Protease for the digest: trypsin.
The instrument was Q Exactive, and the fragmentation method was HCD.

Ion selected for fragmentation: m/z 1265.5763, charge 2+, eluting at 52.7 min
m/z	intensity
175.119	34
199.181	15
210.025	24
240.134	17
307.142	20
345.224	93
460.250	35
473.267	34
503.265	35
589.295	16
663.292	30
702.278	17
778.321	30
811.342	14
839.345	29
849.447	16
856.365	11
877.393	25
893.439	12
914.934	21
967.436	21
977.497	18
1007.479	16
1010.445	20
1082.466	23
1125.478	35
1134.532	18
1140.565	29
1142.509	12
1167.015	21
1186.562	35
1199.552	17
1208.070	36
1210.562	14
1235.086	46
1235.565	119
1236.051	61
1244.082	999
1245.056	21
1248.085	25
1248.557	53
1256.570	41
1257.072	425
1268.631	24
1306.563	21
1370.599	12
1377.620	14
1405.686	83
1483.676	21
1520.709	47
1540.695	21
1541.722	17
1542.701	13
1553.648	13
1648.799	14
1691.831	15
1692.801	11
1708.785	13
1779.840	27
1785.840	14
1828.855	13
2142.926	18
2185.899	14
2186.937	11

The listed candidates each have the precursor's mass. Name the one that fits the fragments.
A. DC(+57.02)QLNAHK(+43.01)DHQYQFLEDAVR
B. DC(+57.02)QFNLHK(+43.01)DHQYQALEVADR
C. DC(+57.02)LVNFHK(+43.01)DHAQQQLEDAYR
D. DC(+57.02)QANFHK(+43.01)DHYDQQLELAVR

A, that is, DC(+57.02)QLNAHK(+43.01)DHQYQFLEDAVR.

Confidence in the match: 0.90
Peaks accounted for:
y1+	175.119
y3+	345.224
y4+	460.250
y5+	589.295
b6+	702.278
b7+	839.345
y7+	849.447
y14++	914.934
y8+	977.497
y16++	1007.479
b8+	1010.445
b9+	1125.478
y9+	1140.565
y19-NH3++	1199.552
y19++	1208.070
precursor-H2O++	1256.570
precursor-NH3++	1257.072
y10+	1268.631
y11+	1405.686
y12+	1520.709
b12+	1553.648
y13+	1691.831
y14+	1828.855
b17+	2185.899